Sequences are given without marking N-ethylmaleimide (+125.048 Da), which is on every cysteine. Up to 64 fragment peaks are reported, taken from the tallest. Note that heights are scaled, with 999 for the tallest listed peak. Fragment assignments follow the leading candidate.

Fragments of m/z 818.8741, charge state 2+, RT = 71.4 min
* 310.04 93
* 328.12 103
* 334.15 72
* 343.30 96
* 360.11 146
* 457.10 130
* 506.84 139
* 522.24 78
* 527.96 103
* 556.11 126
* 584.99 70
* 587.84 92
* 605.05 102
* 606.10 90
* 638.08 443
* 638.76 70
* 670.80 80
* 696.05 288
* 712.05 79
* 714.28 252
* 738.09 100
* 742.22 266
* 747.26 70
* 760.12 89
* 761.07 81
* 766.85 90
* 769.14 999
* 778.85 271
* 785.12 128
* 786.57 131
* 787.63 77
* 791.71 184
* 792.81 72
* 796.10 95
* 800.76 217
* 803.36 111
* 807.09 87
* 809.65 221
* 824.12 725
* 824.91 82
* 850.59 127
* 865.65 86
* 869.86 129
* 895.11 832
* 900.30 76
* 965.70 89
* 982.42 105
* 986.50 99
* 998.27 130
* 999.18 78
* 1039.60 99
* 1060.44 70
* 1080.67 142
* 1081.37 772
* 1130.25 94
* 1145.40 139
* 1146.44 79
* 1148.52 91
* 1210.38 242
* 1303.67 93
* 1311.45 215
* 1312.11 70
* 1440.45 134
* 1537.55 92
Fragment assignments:
ion	m/z
y3 +ANR	360.11
y5 +MF	638.08
y7 +GE	824.12
y8 +A	895.11
y9 +W	1081.37
y10 +E	1210.38
y11 +T	1311.45
y12 +E	1440.45
y13 +P	1537.55
y13++	769.14
b5	556.11
b6 +W	742.22
b10	1130.25
a6	714.28
parent-H2O++	809.65
Peptide: VPETEWAGEMFANR (99%)
Precursor error: -0.9 ppm | Explained intensity: 51%

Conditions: The enzyme used for digestion was trypsin. Fragment spectra were generated by CID and measured on Orbitrap Fusion Lumos. MS2 resolution: low (0.5 m/z tolerance).